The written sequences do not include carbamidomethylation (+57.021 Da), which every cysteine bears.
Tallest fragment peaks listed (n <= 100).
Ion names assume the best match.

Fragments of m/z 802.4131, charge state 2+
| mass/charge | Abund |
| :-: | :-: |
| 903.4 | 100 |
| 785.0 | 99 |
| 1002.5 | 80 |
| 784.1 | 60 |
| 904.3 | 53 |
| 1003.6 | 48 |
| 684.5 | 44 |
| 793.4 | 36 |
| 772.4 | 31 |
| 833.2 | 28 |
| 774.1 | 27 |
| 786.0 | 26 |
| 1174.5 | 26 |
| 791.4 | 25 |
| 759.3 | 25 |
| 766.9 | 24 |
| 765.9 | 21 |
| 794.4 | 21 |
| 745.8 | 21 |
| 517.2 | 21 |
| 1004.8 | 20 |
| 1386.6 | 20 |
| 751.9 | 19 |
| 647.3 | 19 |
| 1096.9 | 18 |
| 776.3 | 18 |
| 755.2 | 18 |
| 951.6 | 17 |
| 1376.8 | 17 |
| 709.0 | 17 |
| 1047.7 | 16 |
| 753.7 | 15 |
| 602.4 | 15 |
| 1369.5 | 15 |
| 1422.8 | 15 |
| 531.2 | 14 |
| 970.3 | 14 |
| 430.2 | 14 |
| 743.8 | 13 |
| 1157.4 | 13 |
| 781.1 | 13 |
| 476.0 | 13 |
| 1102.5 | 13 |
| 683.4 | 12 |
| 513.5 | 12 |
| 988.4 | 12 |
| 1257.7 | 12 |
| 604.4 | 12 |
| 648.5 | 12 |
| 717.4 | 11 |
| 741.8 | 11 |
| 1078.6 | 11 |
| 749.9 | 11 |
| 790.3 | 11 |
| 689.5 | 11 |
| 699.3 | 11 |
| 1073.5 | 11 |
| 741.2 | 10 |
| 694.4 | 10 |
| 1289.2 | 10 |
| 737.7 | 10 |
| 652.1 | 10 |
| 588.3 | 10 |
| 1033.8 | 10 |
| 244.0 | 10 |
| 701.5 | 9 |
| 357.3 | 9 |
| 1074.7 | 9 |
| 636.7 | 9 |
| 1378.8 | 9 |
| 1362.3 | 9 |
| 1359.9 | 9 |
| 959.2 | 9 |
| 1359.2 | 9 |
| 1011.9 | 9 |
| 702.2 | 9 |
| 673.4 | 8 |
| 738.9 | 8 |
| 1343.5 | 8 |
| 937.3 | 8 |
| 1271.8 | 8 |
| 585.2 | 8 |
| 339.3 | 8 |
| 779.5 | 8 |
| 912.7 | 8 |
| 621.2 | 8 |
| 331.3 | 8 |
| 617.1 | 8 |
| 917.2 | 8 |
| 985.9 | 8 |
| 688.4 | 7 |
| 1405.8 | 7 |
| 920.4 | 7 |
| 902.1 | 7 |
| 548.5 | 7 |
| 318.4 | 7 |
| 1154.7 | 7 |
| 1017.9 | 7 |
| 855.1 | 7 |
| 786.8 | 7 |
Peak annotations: 517.2 y5, 717.4 y7, 903.4 y9, 1002.5 y10, 1073.5 y11, 745.8 y15^2, 531.2 b5, 772.4 b8, 1386.6 b14, 585.2 b6-17, 1369.5 b14-17, 430.2 b4 or y4, 1174.5 b12 or y12, 793.4 p-18^2, 904.3 y9+i, 1003.6 y10+i
Putative IDs: {"LNSDTAVADAESIVAK": "99%"}
Chemical formula: C67H114N18O27 | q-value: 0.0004 | From protein: PCI domain-containing protein (KP509_06G086700, A0A8T2URH1) | Residues: 385-400 | Organism: Ceratopteris richardii

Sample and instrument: The sample was sourced from Ceratopteris richardii. Experimental condition: run type: fraction series; material: frond extract; extract: native extract, size exclusion chromatography. Digested with trypsin. MS/MS acquired on Orbitrap Fusion. Fragment m/z values are accurate only to about 0.5.